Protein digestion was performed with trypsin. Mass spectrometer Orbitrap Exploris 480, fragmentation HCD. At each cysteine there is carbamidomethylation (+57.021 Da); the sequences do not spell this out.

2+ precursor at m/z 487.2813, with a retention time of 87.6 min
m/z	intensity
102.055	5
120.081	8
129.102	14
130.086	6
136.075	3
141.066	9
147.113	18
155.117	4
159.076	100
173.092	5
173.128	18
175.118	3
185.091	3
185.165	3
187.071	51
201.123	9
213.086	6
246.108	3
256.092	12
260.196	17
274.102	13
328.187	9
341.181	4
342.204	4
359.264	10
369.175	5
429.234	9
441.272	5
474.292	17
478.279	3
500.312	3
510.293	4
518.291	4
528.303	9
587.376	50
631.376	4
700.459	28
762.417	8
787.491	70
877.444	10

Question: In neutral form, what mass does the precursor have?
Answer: First m/z − 1.00728, then × 2: 972.548 Da.

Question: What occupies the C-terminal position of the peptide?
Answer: K = lysine.

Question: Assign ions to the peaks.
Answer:
y1 +K	147.113
y2 +I	260.196
y3 +V	359.264
y4 +D	474.292
y5 +L	587.376
y6 +L	700.459
y7 +S	787.491
b2 +DA	187.071
b3 +S	274.102
y1-H2O	129.102
y1-NH3	130.086
b3-H2O	256.092
b4-H2O	369.175
a2	159.076
a3	246.108
prec-H2O++	478.279
int. SL-CO	173.128
int. SL	201.123
int. LDV	328.187
int. LLD	342.204
int. SLLD	429.234
int. LLDV	441.272

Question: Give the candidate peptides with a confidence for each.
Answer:
1) DASLLDVIK (high, 99%)